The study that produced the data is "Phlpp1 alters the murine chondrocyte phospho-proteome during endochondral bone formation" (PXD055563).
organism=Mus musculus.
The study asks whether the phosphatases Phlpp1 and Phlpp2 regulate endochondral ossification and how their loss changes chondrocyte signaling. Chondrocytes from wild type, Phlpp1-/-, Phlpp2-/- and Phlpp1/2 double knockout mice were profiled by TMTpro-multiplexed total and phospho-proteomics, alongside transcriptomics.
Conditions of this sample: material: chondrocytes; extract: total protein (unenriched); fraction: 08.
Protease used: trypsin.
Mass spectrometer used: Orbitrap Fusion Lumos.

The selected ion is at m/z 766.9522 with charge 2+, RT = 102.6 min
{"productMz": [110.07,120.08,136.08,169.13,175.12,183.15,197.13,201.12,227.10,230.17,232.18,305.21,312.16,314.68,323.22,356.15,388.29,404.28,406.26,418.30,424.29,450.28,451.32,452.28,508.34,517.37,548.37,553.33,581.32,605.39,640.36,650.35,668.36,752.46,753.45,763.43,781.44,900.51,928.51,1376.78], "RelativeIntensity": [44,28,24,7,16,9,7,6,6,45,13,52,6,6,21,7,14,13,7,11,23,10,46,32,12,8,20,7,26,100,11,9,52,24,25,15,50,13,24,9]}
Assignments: immonium F (120.08), internal SL (201.12), whole tag (305.21), a_1 (424.29), y_1 (451.32), b_1 (452.28), y_2 (508.34), a_2 (553.33), b_2 (581.32), y_3 (605.39), a_3 (640.36), b_3-18 (650.35), b_3 (668.36), y_4 (752.46), a_4 (753.45), b_4-18 (763.43), b_4 (781.44), a_5 (900.51), b_5 (928.51)
Interpretation: (+304.21)-FESLFPGK(+304.21) (0.99)
Chemical formula: C61[13C]14H115N11[15N]4O18
Monoisotopic mass: 1531.8896 Da
Mass error: +0.2 ppm
Share of listed intensity explained: 65%
Protein's organism: Mus musculus